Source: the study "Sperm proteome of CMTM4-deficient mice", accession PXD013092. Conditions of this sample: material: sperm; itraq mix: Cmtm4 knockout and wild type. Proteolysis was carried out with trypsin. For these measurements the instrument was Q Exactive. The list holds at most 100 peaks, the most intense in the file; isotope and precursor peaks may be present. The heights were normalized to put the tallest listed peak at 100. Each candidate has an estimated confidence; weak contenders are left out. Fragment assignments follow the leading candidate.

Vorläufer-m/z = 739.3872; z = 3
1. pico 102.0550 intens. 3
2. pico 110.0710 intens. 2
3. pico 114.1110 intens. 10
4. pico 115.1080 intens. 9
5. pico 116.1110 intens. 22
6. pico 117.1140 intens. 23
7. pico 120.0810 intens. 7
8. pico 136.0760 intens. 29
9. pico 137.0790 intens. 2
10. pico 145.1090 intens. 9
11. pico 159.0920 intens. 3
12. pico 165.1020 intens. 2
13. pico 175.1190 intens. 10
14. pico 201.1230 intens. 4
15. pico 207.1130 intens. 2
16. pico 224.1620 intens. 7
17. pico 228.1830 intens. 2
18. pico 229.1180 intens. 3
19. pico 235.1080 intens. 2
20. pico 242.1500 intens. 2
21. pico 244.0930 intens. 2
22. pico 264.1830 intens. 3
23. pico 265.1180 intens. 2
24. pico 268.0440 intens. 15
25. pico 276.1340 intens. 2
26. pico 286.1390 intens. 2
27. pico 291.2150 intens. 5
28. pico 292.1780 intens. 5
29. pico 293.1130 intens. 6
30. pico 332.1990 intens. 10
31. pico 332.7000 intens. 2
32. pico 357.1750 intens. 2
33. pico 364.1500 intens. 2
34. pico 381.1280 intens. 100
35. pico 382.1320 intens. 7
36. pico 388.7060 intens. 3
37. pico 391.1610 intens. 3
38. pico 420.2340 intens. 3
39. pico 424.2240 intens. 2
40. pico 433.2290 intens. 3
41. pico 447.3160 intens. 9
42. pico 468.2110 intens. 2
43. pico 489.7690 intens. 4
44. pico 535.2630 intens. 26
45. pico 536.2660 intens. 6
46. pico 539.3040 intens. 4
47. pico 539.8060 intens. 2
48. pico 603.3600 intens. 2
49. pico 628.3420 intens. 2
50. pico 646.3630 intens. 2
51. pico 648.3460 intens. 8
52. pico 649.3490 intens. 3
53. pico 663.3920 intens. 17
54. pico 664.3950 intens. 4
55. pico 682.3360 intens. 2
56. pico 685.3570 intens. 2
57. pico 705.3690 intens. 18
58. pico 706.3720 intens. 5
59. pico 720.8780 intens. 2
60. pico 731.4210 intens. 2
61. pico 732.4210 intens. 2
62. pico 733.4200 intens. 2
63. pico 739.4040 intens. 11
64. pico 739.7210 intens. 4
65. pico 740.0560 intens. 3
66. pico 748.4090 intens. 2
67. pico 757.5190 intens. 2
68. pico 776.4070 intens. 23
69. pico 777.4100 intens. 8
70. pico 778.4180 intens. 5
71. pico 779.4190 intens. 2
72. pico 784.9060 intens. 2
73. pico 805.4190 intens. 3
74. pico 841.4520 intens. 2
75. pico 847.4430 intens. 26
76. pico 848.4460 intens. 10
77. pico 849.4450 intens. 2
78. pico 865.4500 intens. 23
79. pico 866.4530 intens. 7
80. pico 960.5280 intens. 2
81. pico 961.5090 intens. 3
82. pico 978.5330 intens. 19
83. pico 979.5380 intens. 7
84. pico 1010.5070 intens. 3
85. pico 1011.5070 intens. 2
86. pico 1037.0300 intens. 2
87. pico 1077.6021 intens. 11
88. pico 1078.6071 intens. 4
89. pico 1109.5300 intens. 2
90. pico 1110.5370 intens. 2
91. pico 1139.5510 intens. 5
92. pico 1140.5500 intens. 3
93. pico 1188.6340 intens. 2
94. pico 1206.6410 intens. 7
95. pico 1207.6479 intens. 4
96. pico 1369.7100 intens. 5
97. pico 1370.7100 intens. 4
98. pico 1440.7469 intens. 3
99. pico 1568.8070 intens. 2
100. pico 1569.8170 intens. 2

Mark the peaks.
- y1 +R, 175.1190
- y2 +K(itraq4), 447.3160
- y2²⁺, 224.1620
- y4 +SE, 663.3920
- y4²⁺, 332.1990
- y6 +SD, 865.4500
- y6²⁺, 433.2290
- y7 +L, 978.5330
- y7²⁺, 489.7690
- y8 +V, 1077.6021
- y8²⁺, 539.3040
- y9 +E, 1206.6410
- y10 +Y, 1369.7100
- y10²⁺, 685.3570
- y11 +A, 1440.7469
- y11²⁺, 720.8780
- y13 +GA, 1568.8070
- y13²⁺, 784.9060
- y14²⁺ +L, 841.4520
- b1 +(itraq4)-F, 292.1780
- b2 +Q, 420.2340
- b3 +D, 535.2630
- b4 +L, 648.3460
- b5 +G, 705.3690
- b6 +A, 776.4070
- b7 +A, 847.4430
- b8 +Y, 1010.5070
- b9 +E, 1139.5510
- y4-NH3, 646.3630
- y6-H2O²⁺, 424.2240
- y7-H2O, 960.5280
- y7-NH3, 961.5090
- y9-H2O, 1188.6340
- a1, 264.1830
- a6, 748.4090
- LS internal, 201.1230
- AY-CO internal, 207.1130
- DL internal, 229.1180
- AY internal, 235.1080
- LGA internal, 242.1500
- QD internal, 244.0930
- YE-CO internal, 265.1180
- DLG internal, 286.1390
- YE internal, 293.1130
- QDL internal, 357.1750
- AYE internal, 364.1500
- imm. E, 102.0550
- imm. F, 120.0810
- imm. Y, 136.0760
- cleaved tag, 145.1090
- reporter, 114.1110
- reporter, 115.1080
- reporter, 116.1110
- reporter, 117.1140
- imm. Y isotope, 137.0790
- y4²⁺ isotope, 332.7000
- b3 isotope, 536.2660
- y8²⁺ isotope, 539.8060
- b4 isotope, 649.3490
- y4 isotope, 664.3950
- b5 isotope, 706.3720
- b6 isotope, 777.4100
- b6 2nd isotope, 778.4180
- b6 3rd isotope, 779.4190
- b7 isotope, 848.4460
- b7 2nd isotope, 849.4450
- y6 isotope, 866.4530
- y7 isotope, 979.5380
- b8 isotope, 1011.5070
- y8 isotope, 1078.6071
- b9 isotope, 1140.5500
- y9 isotope, 1207.6479
- y10 isotope, 1370.7100
- y13 isotope, 1569.8170

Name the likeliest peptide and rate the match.
(itraq4)-FQDLGAAYEVLSDSEK(itraq4)R [near certain]

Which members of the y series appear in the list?
y1, y2, y4, y6, y7, y8, y9, y10, y11, y13 and y14.

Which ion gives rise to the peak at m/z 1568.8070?
The signal at m/z 1568.8070 corresponds to y13, namely the last 13 residues (GAAYEVLSDSEKR), charge 1+.

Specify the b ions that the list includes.
b1, b2, b3, b4, b5, b6, b7, b8 and b9.

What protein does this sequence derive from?
DnaJ homolog subfamily B member 11 (Dnajb11, Q99KV1), residues 67 to 83.